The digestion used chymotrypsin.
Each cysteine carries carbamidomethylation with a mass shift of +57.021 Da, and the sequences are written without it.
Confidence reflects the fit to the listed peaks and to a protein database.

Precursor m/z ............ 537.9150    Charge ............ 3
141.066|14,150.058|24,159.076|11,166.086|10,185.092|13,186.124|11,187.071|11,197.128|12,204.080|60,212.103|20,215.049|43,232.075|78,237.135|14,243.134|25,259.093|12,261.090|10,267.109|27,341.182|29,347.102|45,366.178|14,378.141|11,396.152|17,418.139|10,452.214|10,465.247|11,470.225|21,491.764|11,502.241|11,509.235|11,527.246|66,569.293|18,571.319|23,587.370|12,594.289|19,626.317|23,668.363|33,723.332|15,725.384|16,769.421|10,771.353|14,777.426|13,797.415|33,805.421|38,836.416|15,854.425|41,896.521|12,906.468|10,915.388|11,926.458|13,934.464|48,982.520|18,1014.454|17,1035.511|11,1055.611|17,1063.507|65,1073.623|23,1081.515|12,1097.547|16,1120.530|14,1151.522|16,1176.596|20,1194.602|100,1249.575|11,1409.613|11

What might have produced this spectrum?
1. ACADPDKEVVHEEL, 99%

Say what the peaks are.
204.08 [a2], 232.08 [b2], 243.13 [y2-H2O], 341.18 [int(PDK)], 347.10 [int(CAD)], 366.18 [int(VHE)], 378.14 [int(HEE-H2O)], 396.15 [int(HEE)], 418.14 [b4], 465.25 [int(EVVH)], 470.23 [int(PDKE)], 491.76 [y8(2+)], 509.24 [y4-H2O], 527.25 [y4], 569.29 [int(PDKEV)], 626.32 [y5], 668.36 [int(PDKEVV)], 725.38 [y6], 836.42 [y7-H2O], 854.43 [y7], 982.52 [y8], 1097.55 [y9], 1176.60 [y10-H2O], 1194.60 [y10]

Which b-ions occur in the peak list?
b2 and b4.